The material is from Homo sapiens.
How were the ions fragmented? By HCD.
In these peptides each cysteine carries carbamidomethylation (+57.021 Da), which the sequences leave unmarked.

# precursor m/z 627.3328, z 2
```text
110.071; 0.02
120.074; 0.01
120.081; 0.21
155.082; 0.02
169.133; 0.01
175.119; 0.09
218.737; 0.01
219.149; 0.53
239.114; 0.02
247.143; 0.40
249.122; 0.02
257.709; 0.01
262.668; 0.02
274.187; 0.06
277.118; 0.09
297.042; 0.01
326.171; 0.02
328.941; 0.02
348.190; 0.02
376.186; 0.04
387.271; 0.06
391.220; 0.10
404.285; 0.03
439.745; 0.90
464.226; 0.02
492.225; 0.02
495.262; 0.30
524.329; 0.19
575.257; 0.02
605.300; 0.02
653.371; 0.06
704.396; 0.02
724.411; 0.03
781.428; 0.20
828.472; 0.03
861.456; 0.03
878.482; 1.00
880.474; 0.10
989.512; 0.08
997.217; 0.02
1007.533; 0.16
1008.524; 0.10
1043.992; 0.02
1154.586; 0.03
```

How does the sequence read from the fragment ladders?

Precursor m/z 627.3328, charge 2+, neutral mass 1252.651 Da.

The y ladder begins at 19.018 (water plus a proton) and is read from the C-terminus:
y1 175.119: +156.101 = R
y2 274.187: +99.068 = V
y3 387.271: +113.084 = L/I
y4 524.329: +137.058 = H
y5 653.371: +129.042 = E
y6 724.411: +71.040 = A
y7 781.428: +57.017 = G
y8 878.482: +97.054 = P
y9 1007.533: +129.051 = E
y10 1154.586: +147.053 = F
What remains between the final y ion and the whole peptide (MH+)? 99.07 = V

b ions: N-terminus first, starting mass one proton (1.007):
b2 247.143: +246.136 = a gap, perhaps F + V
b3 376.186: +129.043 = E

Assigned peptide VFEPGAEHIVR, theoretical mass 1252.656 Da. The mass differences alone cannot distinguish L from I.

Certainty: 0.99
Peak assignments: 110.071 is imm H | 120.081 is imm F | 155.082 is int(PG) | 175.119 is y1 | 219.149 is a2 | 247.143 is b2 | 249.122 is int(FE-CO) | 274.187 is y2 | 277.118 is int(FE) | 348.190 is a3 | 376.186 is b3 | 387.271 is y3 | 391.220 is y7++ | 439.745 is y8++ | 495.262 is y9-H2O++ | 524.329 is y4 | 605.300 is int(PGAEHI) | 653.371 is y5 | 724.411 is y6 | 781.428 is y7 | 861.456 is y8-NH3 | 878.482 is y8 | 989.512 is y9-H2O | 1007.533 is y9 | 1154.586 is y10